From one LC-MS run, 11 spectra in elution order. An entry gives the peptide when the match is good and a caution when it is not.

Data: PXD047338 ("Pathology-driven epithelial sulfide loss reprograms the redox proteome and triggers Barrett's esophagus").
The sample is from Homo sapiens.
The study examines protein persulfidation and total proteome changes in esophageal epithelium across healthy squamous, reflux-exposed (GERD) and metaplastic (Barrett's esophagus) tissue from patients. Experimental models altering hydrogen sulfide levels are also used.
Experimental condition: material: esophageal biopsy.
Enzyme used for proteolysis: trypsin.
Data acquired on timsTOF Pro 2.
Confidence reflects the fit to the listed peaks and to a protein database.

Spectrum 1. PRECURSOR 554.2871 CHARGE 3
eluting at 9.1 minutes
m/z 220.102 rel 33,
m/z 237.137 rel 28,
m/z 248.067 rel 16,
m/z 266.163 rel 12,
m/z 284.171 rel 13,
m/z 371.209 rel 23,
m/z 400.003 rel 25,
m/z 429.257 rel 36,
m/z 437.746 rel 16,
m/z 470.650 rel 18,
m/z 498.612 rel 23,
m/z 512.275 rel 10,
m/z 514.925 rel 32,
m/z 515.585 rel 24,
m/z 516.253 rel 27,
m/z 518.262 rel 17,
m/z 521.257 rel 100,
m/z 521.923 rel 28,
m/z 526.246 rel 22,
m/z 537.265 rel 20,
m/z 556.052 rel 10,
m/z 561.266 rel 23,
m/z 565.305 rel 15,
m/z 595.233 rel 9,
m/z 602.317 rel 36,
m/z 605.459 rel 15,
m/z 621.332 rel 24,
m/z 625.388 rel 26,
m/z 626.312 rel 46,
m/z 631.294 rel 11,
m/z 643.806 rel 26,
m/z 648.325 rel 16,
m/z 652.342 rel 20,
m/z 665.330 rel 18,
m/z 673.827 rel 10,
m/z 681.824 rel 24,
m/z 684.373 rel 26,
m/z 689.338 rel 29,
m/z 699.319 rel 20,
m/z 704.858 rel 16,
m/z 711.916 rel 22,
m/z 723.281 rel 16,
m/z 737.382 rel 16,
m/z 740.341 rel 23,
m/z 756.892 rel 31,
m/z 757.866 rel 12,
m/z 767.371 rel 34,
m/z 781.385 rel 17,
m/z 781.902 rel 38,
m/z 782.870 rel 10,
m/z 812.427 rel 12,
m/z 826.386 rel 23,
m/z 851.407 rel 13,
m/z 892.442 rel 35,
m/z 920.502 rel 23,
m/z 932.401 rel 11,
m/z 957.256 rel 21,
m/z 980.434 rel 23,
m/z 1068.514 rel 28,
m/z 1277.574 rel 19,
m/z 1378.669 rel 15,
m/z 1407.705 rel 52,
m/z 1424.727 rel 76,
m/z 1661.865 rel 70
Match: VHLDKAQQN(deam)NVEHK - highly likely, 90%
Peaks accounted for: b2 at 237.137 | y2 at 284.171 | y4 at 512.275 | b9 2+ at 518.262 | y13 3+ at 521.257 | y9-NH3 2+ at 526.246 | b12 2+ at 689.338 | b13 2+ at 757.866 | y13 2+ at 781.385 | y7-H2O at 851.407 | b8 at 920.502 | y8-NH3 at 980.434 | y9 at 1068.514 | y12-NH3 at 1407.705 | y12 at 1424.727

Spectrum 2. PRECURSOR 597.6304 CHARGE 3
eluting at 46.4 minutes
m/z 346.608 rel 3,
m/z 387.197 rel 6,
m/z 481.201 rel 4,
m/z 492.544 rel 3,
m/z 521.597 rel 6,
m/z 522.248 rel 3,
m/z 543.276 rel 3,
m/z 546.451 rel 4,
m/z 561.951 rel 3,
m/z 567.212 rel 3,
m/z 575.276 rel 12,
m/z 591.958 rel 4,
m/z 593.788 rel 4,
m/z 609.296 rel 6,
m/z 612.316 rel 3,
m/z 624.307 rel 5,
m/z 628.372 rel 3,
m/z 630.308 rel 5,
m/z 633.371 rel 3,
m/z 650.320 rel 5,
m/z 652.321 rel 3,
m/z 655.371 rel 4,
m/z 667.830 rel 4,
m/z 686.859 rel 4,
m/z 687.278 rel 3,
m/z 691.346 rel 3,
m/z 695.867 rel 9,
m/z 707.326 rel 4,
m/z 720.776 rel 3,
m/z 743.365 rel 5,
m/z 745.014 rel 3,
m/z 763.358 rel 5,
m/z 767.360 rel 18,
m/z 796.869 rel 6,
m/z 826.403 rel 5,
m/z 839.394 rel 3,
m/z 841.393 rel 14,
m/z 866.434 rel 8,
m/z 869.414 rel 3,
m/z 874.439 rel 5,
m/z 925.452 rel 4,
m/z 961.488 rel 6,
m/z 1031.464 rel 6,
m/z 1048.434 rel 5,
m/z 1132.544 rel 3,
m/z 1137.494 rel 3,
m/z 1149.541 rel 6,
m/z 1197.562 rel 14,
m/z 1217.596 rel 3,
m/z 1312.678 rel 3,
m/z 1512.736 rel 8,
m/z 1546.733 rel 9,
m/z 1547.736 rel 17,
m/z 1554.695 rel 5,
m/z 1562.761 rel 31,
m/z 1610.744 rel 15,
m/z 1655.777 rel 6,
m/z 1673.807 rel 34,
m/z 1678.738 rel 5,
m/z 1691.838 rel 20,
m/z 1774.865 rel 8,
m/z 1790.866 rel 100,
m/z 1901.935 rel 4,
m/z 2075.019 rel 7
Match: VEGDLKGPEVDIRDPK + an aluminium ion in place of three protons (+23.958 Da) (site open) - highly likely, 90%
Peaks accounted for: y14 3+ at 521.597 | y10 2+ at 575.276 | prec-NH3 3+ at 591.958 | y5 at 628.372 | y11-H2O 2+ at 630.308 | y12-H2O 2+ at 686.859 | y12 2+ at 695.867 | y6 at 767.360 | y7 at 866.434 | b9 at 925.452 | y10-NH3 at 1132.544 | y10 at 1149.541 | b14 at 1547.736 | y14 at 1562.761 | y15-H2O at 1673.807 | y15 at 1691.838

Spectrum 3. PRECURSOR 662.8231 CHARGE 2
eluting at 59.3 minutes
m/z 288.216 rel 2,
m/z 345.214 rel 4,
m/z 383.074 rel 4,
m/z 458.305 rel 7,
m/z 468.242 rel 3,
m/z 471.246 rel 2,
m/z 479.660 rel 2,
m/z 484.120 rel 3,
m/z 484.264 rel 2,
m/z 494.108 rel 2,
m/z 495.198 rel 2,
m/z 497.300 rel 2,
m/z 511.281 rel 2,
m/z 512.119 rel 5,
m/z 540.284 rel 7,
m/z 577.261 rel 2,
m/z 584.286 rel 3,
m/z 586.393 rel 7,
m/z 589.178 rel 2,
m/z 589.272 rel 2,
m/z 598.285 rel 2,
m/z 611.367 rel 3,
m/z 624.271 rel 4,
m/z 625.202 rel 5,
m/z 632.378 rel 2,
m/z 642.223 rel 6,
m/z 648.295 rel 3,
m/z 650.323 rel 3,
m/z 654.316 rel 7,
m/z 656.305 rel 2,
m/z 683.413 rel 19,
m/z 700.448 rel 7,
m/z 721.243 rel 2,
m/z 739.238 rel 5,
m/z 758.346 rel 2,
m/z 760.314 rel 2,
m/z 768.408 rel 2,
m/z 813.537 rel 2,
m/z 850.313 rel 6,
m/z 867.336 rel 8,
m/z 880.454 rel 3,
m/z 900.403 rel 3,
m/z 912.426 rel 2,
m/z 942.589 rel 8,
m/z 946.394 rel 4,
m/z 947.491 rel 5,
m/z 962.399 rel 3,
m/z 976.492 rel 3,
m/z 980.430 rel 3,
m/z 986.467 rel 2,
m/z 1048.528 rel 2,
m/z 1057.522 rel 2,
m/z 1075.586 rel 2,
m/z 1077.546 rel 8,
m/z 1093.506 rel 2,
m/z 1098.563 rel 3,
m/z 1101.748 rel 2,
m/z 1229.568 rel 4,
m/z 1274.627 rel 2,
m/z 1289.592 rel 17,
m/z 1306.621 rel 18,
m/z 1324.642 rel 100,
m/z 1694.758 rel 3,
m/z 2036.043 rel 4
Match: NDEELNKLLGR with an aluminium ion in place of three protons (+23.958 Da) (unlocalised) - highly likely, 90%
Peaks accounted for: b3 at 383.074 | y4 at 458.305 | a4 at 484.120 | b4-H2O at 494.108 | b4 at 512.119 | y5 at 586.393 | b5 at 625.202 | prec-NH3 2+ at 654.316 | y6-NH3 at 683.413 | y6 at 700.448 | b6-H2O at 721.243 | b6 at 739.238 | y7 at 813.537 | b7-NH3 at 850.313 | b7 at 867.336 | y8 at 942.589 | b8-H2O at 962.399 | b8 at 980.430 | b9 at 1093.506 | prec at 1324.642

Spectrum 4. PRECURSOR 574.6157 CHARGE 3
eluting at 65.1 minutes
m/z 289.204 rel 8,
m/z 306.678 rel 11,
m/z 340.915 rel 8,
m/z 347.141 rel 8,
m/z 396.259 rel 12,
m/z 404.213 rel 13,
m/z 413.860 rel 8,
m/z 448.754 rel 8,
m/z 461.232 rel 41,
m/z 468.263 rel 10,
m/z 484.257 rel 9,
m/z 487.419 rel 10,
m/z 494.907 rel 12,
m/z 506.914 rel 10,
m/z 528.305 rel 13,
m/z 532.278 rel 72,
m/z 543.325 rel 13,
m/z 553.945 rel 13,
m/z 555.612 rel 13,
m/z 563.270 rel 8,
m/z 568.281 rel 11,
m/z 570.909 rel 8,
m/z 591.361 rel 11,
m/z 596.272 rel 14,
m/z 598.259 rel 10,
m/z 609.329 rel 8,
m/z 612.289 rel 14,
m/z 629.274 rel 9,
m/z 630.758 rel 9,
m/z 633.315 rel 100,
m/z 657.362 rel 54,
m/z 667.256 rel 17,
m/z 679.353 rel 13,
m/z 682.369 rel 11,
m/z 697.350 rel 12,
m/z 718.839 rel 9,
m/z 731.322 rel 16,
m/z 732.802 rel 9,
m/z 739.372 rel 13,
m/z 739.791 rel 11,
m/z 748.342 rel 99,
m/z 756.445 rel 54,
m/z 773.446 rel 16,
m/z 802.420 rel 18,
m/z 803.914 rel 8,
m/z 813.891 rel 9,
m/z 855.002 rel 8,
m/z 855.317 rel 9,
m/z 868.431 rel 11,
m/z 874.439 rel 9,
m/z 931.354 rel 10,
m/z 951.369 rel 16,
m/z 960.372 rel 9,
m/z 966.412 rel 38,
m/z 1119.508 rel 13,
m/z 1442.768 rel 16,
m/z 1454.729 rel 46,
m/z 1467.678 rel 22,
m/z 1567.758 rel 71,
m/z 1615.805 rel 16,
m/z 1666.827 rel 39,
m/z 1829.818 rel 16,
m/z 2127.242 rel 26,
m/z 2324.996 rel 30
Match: GPIKFNVW(diox)DTAGQEK - highly likely, 90%
Peaks accounted for: b4 at 396.259 | y3 at 404.213 | y4 at 461.232 | y5 at 532.278 | b5 at 543.325 | y14 3+ at 555.612 | y6 at 633.315 | b6 at 657.362 | y12-H2O 2+ at 718.839 | y7-NH3 at 731.322 | y7 at 748.342 | b7 at 756.445 | y8 at 966.412 | y13 at 1567.758

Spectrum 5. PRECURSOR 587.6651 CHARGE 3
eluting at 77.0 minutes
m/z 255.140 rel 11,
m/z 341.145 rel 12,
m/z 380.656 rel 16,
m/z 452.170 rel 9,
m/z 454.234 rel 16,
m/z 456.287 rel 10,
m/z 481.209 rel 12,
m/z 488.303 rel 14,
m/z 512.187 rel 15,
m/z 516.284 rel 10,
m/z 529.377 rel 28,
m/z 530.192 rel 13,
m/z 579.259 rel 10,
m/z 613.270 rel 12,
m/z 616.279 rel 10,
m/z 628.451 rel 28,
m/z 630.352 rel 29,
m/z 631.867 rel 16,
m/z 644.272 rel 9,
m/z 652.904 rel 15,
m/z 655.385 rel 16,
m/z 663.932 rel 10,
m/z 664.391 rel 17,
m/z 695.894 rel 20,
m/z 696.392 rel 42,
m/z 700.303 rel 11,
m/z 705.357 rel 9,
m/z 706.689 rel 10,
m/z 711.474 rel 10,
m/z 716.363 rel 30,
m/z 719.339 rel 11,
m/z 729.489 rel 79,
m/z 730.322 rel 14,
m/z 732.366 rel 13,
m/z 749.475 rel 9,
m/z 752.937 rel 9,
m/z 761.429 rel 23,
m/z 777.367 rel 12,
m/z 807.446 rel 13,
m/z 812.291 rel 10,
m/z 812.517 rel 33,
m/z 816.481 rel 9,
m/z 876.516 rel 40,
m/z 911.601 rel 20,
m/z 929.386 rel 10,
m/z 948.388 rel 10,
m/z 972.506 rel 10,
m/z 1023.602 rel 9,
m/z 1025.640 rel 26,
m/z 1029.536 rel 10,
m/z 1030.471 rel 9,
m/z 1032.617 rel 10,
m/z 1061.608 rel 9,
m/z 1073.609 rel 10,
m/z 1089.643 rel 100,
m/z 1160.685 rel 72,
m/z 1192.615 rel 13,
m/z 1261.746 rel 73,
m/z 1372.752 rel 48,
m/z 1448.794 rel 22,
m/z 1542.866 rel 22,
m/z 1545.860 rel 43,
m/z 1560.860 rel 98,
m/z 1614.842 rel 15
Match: SLGIETAGGVM(ox)TVLIKR - almost certain, 99%
Termini: one end was not made by the enzyme
Peaks accounted for: y8 2+ at 488.303 | y4 at 529.377 | y5 at 628.451 | y13 2+ at 695.894 | y6-H2O at 711.474 | y6 at 729.489 | y8-CH4SO at 911.601 | y10-CH4SO at 1025.640 | y9 at 1032.617 | y10 at 1089.643 | y11 at 1160.685 | y12 at 1261.746 | y13-H2O at 1372.752 | y15-H2O at 1542.866 | y15 at 1560.860

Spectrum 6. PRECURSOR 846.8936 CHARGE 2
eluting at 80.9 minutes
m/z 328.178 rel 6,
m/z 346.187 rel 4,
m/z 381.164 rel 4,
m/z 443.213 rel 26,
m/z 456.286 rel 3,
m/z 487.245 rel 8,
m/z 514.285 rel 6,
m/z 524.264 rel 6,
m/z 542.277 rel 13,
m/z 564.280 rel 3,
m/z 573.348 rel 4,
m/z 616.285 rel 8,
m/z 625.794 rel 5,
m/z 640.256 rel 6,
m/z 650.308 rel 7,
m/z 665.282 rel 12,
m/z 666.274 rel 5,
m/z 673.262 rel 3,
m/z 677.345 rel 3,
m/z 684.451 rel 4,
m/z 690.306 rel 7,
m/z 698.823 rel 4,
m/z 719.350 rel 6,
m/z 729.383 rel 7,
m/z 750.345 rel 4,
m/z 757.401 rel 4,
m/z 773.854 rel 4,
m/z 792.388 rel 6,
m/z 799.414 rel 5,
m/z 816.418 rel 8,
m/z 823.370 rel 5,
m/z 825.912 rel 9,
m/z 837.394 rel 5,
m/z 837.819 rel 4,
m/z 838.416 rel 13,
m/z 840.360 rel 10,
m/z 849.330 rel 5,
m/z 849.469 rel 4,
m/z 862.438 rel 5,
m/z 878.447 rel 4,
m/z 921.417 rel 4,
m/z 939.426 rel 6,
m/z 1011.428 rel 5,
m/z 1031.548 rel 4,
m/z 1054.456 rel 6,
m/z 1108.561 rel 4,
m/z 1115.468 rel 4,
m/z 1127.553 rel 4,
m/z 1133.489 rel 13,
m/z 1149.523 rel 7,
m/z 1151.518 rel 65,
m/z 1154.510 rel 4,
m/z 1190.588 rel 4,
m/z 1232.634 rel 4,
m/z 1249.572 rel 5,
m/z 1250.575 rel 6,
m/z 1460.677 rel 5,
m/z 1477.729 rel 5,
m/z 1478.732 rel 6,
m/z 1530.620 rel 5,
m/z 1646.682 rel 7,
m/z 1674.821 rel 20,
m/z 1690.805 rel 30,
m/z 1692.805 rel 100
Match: VDVEVPDVSLEGPEGK + an aluminium ion in place of three protons (+23.958 Da) (site open) - highly likely, 90%
Peaks accounted for: b4 at 443.213 | y5 at 487.245 | a5 at 514.285 | b5-H2O at 524.264 | b5 at 542.277 | y6 at 616.285 | y12 2+ at 625.794 | y13 2+ at 690.306 | y7 at 729.383 | y8 at 816.418 | y10 at 1054.456 | y11-H2O at 1133.489 | y11 at 1151.518 | y12 at 1250.575 | y14-H2O at 1460.677

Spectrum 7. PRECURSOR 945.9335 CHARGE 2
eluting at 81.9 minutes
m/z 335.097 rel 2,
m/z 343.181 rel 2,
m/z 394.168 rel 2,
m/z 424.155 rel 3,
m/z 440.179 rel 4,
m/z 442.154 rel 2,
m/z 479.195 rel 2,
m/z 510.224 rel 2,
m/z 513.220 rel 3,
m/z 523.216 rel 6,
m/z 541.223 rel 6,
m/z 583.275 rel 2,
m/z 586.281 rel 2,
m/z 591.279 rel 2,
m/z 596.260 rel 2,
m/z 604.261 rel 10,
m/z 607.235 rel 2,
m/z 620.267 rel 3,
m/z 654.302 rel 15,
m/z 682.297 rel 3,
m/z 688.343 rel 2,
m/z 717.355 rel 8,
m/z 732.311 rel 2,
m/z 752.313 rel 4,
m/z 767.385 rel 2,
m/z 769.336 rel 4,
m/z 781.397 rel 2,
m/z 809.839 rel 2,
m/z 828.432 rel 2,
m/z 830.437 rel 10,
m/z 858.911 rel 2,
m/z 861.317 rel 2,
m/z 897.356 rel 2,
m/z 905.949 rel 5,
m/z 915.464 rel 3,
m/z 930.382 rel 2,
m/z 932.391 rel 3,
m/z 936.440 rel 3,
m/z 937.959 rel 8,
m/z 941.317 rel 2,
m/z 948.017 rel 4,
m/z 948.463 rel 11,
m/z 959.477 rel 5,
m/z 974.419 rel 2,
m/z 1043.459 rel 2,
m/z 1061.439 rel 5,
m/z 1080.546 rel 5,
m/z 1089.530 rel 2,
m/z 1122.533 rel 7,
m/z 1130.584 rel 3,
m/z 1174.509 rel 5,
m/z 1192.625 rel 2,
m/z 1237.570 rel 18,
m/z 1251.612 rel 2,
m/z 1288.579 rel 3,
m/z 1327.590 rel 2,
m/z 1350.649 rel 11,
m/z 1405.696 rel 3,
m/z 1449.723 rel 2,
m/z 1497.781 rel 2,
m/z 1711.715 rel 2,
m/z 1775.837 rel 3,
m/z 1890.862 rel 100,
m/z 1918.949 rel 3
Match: AED(-h2o)GSVIDYELIDQDAR - about even, 40%; alternatively AEDGS(-h2o)VIDYELIDQDAR - less likely, 25%; alternatively AE(-h2o)DGSVIDYELIDQDAR - less likely, 25%
The site of the modification is ambiguous.
Peaks accounted for under the best match: b5 at 442.154 | b6-H2O at 523.216 | b6 at 541.223 | y5 at 604.261 | b7 at 654.302 | y6 at 717.355 | b8 at 769.336 | y7 at 830.437 | b9 at 932.391 | y8 at 959.477 | b10 at 1061.439 | y9 at 1122.533 | b11 at 1174.509 | y10 at 1237.570 | y11 at 1350.649 | y12 at 1449.723 | prec at 1890.862

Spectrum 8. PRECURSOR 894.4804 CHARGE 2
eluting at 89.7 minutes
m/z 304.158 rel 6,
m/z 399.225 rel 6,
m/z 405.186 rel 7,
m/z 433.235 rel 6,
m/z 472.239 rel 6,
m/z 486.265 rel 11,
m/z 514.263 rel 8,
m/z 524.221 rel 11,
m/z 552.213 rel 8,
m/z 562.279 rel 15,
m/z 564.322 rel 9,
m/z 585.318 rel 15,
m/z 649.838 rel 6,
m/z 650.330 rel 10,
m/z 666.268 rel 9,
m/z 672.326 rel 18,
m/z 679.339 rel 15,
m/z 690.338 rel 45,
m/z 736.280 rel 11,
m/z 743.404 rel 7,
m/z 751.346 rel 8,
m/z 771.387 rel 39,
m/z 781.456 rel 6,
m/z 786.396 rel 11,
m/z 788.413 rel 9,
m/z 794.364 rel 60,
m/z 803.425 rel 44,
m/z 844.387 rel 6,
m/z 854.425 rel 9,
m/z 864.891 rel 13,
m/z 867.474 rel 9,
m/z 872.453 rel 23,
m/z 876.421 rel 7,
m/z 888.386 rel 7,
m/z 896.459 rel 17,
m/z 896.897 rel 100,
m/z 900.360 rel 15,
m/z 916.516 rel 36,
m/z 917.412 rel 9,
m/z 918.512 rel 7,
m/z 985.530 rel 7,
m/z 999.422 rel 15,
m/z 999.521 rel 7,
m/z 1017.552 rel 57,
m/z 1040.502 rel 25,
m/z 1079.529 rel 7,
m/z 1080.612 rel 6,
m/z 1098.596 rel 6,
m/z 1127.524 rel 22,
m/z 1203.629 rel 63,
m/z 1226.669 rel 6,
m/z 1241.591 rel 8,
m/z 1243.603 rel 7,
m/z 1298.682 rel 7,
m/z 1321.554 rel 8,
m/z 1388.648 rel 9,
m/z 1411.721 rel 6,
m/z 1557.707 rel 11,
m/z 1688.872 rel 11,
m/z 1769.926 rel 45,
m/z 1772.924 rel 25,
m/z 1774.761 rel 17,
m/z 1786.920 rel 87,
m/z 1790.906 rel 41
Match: VLDTK(fo)WTLLQEQGTK - highly likely, 85%
Peaks accounted for: y4 at 433.235 | y5 at 562.279 | b5 at 585.318 | y6-H2O at 672.326 | y6 at 690.338 | a6 at 743.404 | b6 at 771.387 | y7-NH3 at 786.396 | y13 2+ at 788.413 | y7 at 803.425 | b7-H2O at 854.425 | b7 at 872.453 | y8 at 916.516 | b8 at 985.530 | y9 at 1017.552 | b9-H2O at 1080.612 | b9 at 1098.596 | y10 at 1203.629 | b10 at 1226.669 | y14 at 1688.872

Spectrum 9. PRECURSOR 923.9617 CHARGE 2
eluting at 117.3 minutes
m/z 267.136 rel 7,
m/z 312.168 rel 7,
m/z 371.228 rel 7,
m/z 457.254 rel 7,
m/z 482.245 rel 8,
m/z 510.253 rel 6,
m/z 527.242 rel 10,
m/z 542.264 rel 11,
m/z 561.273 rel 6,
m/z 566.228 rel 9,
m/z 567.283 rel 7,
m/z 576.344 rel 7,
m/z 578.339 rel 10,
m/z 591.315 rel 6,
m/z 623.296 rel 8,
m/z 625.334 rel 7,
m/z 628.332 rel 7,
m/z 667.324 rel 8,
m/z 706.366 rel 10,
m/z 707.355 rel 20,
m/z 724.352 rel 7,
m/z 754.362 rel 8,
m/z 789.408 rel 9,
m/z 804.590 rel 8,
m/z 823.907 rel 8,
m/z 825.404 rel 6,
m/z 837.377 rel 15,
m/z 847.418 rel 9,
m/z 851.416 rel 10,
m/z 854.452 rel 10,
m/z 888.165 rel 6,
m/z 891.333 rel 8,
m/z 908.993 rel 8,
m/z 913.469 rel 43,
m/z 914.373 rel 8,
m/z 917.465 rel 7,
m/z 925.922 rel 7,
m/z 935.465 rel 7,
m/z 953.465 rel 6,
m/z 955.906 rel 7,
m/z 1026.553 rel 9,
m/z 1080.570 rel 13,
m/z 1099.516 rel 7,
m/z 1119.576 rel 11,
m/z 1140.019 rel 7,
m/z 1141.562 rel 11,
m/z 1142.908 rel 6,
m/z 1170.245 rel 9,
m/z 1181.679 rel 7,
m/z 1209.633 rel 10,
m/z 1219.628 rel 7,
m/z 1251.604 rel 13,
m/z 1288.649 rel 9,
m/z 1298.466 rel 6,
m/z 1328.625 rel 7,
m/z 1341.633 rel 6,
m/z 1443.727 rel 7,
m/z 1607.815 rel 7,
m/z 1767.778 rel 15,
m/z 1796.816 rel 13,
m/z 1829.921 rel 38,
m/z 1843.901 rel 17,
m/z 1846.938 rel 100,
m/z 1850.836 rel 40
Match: NPTVFFDIAVDGEPLGR - more likely than not, 70%
Peaks accounted for: b5-NH3 at 542.264 | y6 at 628.332 | b6 at 706.366 | y8-NH3 at 825.404 | y9 at 913.469 | y10 at 1026.553 | y11 at 1141.562 | y12 at 1288.649

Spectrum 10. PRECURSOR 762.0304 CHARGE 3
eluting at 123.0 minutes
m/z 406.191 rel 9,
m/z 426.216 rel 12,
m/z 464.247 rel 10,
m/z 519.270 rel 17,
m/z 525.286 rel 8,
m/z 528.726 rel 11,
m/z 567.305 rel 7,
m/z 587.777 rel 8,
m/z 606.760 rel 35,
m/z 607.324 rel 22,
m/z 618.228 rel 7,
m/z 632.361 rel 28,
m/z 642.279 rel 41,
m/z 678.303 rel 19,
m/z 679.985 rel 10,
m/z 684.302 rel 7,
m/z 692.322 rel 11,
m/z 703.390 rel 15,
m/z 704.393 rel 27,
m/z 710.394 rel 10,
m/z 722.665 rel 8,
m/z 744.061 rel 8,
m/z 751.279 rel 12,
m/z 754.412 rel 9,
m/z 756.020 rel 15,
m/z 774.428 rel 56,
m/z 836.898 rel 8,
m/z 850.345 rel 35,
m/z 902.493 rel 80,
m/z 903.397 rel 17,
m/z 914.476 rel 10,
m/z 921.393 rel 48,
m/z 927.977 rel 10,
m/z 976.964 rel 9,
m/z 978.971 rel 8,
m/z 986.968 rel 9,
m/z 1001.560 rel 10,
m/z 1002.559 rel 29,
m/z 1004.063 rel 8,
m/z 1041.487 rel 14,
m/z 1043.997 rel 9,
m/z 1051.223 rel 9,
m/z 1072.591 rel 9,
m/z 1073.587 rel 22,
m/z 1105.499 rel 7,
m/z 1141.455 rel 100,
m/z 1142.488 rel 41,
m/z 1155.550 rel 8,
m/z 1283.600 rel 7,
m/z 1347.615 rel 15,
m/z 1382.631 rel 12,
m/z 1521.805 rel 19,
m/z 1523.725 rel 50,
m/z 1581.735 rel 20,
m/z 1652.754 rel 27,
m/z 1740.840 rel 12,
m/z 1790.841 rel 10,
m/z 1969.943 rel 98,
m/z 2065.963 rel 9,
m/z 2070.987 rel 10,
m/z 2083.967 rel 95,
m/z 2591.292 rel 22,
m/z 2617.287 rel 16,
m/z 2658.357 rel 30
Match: SINPDEAVAYGAAVQAAILSGDK with an aluminium ion in place of three protons (+23.958 Da) (unlocalised) - highly likely, 90%
Peaks accounted for: y4 at 406.191 | y5 at 519.270 | y6 at 632.361 | y7 at 703.390 | b7 at 751.279 | prec-H2O 3+ at 756.020 | y8 at 774.428 | b8 at 850.345 | y9 at 902.493 | b9 at 921.393 | y20-NH3 2+ at 976.964 | y10 at 1001.560 | y11 at 1072.591 | b11 at 1141.455 | b14 at 1382.631 | b16 at 1581.735 | b17 at 1652.754 | y20 at 1969.943 | y21-H2O at 2065.963 | y21 at 2083.967

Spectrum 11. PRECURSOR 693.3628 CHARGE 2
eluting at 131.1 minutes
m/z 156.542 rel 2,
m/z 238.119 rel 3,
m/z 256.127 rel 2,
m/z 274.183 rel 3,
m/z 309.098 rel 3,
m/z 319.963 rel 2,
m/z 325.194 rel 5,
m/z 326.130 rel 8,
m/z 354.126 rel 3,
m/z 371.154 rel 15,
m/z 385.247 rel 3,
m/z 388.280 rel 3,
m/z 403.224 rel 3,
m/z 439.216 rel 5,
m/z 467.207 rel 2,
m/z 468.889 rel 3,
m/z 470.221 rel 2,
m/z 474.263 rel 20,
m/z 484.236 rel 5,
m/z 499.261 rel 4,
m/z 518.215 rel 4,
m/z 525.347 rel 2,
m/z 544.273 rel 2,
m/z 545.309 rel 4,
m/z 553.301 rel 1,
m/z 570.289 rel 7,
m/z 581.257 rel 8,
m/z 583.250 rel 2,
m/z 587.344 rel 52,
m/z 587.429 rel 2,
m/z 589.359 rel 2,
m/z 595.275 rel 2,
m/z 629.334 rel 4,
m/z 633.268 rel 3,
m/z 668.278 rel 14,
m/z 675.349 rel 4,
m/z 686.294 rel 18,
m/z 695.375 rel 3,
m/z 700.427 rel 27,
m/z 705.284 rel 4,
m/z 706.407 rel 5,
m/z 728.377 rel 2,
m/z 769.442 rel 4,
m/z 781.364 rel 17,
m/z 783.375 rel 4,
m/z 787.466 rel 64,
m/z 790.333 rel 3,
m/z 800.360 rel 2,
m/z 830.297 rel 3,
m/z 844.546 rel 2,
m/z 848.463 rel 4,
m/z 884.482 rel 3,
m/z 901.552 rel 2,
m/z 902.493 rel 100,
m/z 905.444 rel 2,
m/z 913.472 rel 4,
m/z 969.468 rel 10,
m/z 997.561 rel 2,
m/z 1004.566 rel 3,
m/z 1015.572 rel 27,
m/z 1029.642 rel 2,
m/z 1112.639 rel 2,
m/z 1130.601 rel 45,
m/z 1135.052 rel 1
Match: (fo)-NLDLDSIIAEVR - highly likely, 90%
Peaks accounted for: b2-H2O at 238.119 | b2 at 256.127 | y2 at 274.183 | b3-NH3 at 354.126 | b3 at 371.154 | y3 at 403.224 | b4-NH3 at 467.207 | y4 at 474.263 | b4 at 484.236 | b5-H2O at 581.257 | y5 at 587.344 | b6-H2O at 668.278 | b6 at 686.294 | y6 at 700.427 | y7-H2O at 769.442 | b7-H2O at 781.364 | y7 at 787.466 | y8-H2O at 884.482 | y8 at 902.493 | y9-H2O at 997.561 | y9 at 1015.572 | y10 at 1130.601